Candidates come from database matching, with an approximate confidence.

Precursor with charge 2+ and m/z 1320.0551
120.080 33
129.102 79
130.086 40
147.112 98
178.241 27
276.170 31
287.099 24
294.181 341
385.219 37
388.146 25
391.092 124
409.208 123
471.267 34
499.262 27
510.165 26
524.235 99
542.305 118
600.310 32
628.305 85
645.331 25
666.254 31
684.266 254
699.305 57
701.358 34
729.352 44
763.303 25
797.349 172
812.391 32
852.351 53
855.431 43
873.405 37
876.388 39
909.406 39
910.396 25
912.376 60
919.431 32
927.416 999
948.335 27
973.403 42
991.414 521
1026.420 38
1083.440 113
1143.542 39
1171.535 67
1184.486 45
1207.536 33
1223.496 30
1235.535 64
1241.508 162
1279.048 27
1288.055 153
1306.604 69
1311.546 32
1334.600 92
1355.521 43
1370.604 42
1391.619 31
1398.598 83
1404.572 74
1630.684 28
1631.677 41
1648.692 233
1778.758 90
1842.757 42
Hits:
#1 IDRNETM(+15.99)DPFYGTGNDIC(+57.02)DDFK (confidence 0.99)
Formula: C111H163N29O42S2
Precursor error: +0.2 ppm
Share of listed intensity explained: 87%
Backbone bonds with an ion: 18 of 21
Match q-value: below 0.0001
Measured neutral mass: 2638.096 Da
Order taken from the database: I1-R3, P9-F10
Labelled peaks:
927.416  b8-CH4SO
991.414  b8
294.181  y2
684.266  y5
1648.692  y14
797.349  y6
1241.508  y11
1288.055  prec-CH4SO 2+
391.092  internal-C(+57.02)DD
409.208  y3
1083.440  y9
524.235  y4
147.112  y1
1334.600  b11-CH4SO
1778.758  b16-CH4SO
628.305  b5
1398.598  b11
129.102  y1-H2O
1404.572  y12
1171.535  b10-CH4SO
1235.535  b10
912.376  y7
1184.486  y10
729.352  b6
1842.757  b16
973.403  b8-H2O
1370.604  a11
1631.677  y14-NH3
130.086  y1-NH3
876.388  b7
1026.420  y8
385.219  b3
701.358  a6
471.267  a4
1207.536  a10
120.080  imm(F)
600.310  a5
1311.546  prec-NH3 2+
812.391  b7-CH4SO
1391.619  b12-CH4SO
666.254  y5-H2O
276.170  y2-H2O
1223.496  y11-H2O
1630.684  y14-H2O
499.262  b4
388.146  internal-TGND
287.099  internal-GND

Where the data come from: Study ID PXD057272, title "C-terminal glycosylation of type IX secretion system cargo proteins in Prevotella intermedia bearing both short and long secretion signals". The origin of the sample is Prevotella intermedia ATCC 25611 = DSM 20706. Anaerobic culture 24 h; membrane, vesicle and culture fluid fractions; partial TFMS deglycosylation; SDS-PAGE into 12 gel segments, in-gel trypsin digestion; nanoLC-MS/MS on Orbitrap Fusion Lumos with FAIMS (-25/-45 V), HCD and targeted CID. Experimental condition: strain: ATCC 25611; medium: brain-heart infusion and tryptic soy broth with hemin, vitamin K and cysteine; time: 24 h growth. Digestion of the proteins employed trypsin. The instrument used was Orbitrap Fusion Lumos.